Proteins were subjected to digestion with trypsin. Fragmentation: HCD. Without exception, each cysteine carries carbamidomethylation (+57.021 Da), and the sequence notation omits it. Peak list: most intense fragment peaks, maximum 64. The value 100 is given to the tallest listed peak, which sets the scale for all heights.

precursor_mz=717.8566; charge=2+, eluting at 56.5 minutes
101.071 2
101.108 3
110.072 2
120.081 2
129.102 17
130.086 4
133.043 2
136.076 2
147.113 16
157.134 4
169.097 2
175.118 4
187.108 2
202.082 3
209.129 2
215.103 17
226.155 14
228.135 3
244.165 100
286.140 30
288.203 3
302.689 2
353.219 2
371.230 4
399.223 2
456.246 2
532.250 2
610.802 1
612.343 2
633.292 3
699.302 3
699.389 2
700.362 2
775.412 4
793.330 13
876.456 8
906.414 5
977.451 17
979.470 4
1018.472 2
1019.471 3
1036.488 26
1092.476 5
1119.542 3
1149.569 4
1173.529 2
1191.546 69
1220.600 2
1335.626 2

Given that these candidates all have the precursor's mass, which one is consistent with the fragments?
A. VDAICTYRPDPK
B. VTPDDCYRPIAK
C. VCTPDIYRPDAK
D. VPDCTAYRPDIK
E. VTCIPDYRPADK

VDAICTYRPDPK, labeled A. Matching b and y ions: 16 for A, 2 for B, 2 for C, 2 for D and 2 for E.

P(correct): 0.99
Fragment matches: 101.108 K immonium, 129.102 y1-H2O, 130.086 y1-NH3, 133.043 C(cam) immonium, 136.076 Y immonium, 147.113 y1, 187.108 a2, 215.103 b2, 226.155 y2-H2O, 244.165 y2, 286.140 b3, 371.230 a4, 399.223 b4, 456.246 y4, 532.250 int(YRPD), 610.802 y10^2, 612.343 y5, 775.412 y6, 876.456 y7, 979.470 b8, 1018.472 y8-H2O, 1019.471 y8-NH3, 1036.488 y8, 1149.569 y9, 1173.529 b10-H2O, 1191.546 b10, 1220.600 y10, 1335.626 y11